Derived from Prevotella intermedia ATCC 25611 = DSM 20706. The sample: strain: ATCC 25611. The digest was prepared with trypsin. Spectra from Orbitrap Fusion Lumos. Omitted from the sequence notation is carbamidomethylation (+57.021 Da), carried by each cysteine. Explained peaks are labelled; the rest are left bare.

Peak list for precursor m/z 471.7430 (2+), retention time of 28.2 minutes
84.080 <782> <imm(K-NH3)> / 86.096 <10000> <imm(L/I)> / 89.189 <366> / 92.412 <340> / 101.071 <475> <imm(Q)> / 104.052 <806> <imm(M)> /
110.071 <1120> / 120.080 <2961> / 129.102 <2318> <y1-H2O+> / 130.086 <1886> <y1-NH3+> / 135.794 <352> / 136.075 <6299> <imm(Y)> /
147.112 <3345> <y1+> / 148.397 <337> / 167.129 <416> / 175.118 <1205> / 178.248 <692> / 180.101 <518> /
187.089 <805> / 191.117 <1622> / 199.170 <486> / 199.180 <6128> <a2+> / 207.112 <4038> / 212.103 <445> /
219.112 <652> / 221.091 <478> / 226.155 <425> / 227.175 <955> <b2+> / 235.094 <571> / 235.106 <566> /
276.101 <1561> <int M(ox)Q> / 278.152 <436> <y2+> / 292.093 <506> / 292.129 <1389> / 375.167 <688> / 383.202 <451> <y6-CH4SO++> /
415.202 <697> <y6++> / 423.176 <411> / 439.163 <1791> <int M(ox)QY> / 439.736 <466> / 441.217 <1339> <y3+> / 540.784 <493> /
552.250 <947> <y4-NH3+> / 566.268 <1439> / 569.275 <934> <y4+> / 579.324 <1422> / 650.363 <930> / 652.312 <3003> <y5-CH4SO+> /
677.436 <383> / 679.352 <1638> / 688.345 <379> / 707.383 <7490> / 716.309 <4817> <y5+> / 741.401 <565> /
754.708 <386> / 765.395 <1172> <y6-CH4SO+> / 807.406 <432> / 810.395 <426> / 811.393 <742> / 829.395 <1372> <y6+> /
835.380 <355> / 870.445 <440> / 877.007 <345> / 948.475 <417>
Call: LIM(ox)QYMK (secure)
Modifications: oxidation on M3 | Calculated mass: 941.4714 Da | Mass error: +0.0 ppm | Explained intensity: 56% | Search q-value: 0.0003 | Measured neutral mass: 941.471 Da | Order not fixed by the main ion series: none
Another precursor seems to contribute: AYGAYQLR [z=2] - y1+ 175.118, b2+ 235.106, b3+ 292.129, y4+ 579.324, y5+ 650.363, y6+ 707.383, y7+ 870.445